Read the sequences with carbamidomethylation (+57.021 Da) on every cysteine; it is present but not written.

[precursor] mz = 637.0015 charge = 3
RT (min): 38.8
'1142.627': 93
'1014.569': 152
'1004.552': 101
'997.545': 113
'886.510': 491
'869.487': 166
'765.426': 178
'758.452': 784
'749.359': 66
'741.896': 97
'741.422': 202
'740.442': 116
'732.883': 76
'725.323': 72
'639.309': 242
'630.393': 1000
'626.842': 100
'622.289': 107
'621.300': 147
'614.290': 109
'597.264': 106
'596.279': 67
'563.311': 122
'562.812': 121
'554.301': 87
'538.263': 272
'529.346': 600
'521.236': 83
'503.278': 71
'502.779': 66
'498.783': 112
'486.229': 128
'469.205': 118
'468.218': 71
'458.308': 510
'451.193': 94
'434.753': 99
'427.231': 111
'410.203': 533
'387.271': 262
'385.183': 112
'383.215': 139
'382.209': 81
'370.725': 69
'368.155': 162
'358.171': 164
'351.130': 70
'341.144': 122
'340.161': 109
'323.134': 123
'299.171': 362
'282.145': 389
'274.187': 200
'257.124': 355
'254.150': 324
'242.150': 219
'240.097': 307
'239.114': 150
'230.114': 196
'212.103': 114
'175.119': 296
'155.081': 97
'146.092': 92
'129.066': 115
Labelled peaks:
y1 +R 175.119
y2 +V 274.187
y3 +L 387.271
y4 +A 458.308
y5 +A 529.346
y6 +T 630.393
y7 +Q 758.452
y8 +Q 886.510
y9 +Q 1014.569
y10 +Q 1142.627
b3 +[-17.0265]-QGL 282.145
b4 +Q 410.203
b5 +Q 538.263
b6 +T 639.309
y7-H2O 740.442
y7-NH3 741.422
y7-H2O++ 370.725
y8-NH3 869.487
y8-H2O++ 434.753
y9-NH3 997.545
y9-H2O++ 498.783
y10-H2O++ 562.812
y11-H2O++ 626.842
b5-NH3 521.236
b6-H2O 621.300
b6-NH3 622.289
b7-H2O 749.359
a3 254.150
a4 382.209
QT-H2O internal 212.103
QT internal 230.114
LQ internal 242.150
QQ internal 257.124
GLQ internal 299.171
QQT-H2O internal 340.161
QQT internal 358.171
QQQ internal 385.183
GLQQ internal 427.231
QQTQ internal 486.229
y10-H2O++ isotope 563.311
Possible peptides:
* [-17.0265]-QGLQQTQQQQQTAALVR | 99%
Formula: C79H133N27O28 | Explained intensity: 78% | Bond coverage: 14 of 16 | Observed mass: 1907.983 Da

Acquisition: Sample species: Homo sapiens. enzyme=trypsin. The fragmentation method was HCD.